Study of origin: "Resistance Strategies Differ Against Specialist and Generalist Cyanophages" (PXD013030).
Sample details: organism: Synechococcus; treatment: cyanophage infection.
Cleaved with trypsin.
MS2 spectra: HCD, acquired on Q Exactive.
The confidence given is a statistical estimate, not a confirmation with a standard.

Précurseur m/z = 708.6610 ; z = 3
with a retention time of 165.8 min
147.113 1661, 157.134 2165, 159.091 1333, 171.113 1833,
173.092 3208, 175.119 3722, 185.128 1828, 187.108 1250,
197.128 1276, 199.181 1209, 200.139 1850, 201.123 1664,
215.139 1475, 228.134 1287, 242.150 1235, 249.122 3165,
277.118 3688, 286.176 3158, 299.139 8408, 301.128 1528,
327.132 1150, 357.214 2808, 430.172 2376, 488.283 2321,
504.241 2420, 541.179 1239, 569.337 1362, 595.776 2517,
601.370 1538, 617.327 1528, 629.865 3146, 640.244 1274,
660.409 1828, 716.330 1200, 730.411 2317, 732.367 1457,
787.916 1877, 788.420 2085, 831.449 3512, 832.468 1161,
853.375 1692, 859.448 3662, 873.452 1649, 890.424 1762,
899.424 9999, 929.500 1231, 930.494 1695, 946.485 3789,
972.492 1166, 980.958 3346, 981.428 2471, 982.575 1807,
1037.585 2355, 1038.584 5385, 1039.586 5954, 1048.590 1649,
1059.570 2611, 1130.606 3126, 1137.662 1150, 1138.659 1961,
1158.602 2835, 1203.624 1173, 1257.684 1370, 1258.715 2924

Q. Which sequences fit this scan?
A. YYGGC(cam)EHVDAIEELAIER (prob. 99%)

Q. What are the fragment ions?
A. y1 (175.12) | y4 (488.28) | y5 (601.37) | y6 (730.41) | y7 (859.45) | y10 (1158.60) | y11 (1257.68) | y16²⁺ (899.42) | y17²⁺ (980.96) | b2 (327.13) | y16-H2O²⁺ (890.42) | a2 (299.14)

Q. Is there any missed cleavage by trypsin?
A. No site was missed.

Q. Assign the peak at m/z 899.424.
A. It is y16²⁺ at m/z 899.424: the last 16 residues (GGCEHVDAIEELAIER), charge 2+.

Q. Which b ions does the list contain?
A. b2.